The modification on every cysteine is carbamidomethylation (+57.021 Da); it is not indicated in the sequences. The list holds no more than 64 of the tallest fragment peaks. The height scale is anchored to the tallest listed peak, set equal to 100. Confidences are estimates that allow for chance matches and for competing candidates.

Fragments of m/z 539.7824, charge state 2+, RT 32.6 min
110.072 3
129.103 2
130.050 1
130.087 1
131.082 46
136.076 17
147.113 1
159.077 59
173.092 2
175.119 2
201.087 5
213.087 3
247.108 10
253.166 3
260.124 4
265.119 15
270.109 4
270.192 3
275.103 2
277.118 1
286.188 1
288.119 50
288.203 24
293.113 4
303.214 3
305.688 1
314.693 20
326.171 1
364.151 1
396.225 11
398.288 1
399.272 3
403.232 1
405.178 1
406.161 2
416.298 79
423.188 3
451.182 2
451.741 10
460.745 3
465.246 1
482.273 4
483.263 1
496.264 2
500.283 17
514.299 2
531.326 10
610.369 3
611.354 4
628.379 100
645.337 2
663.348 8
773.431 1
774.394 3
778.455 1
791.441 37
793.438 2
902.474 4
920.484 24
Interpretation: SAEYPDLRK (secure)
Elemental formula: C47H75N13O16
Calculated monoisotopic mass: 1077.5455 Da
Precursor error: +4.4 ppm
From protein: Creatine kinase U-type, mitochondrial (CKMT1A, P12532)
Residues: 50-58
Observed mass: 1077.550 Da
Residues the ladder does not order: none
Peak assignments:
129.103 y1-H2O+
130.087 y1-NH3+
131.082 a2+
136.076 immonium Y
147.113 y1+
159.077 b2+
173.092 int. AE-CO
201.087 int. AE
213.087 int. PD
260.124 a3+
265.119 int. EY-CO
270.109 b3-H2O+
270.192 int. LR
275.103 int. EY-H2O
286.188 y2-NH3+
288.119 b3+
293.113 int. EY
303.214 y2+
305.688 y5-H2O++
314.693 y5++
326.171 int. PDL
364.151 int. AEY
396.225 y6++
398.288 y3-H2O+
399.272 y3-NH3+
416.298 y3+
423.188 a4+
451.182 b4+
451.741 y7-H2O++
460.745 y7++
482.273 int. PDLR
496.264 y8++
514.299 y4-NH3+
531.326 y4+
610.369 y5-H2O+
611.354 y5-NH3+
628.379 y5+
773.431 y6-H2O+
791.441 y6+
902.474 y7-H2O+
920.484 y7+

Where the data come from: The material is from Homo sapiens. Fragmented using HCD.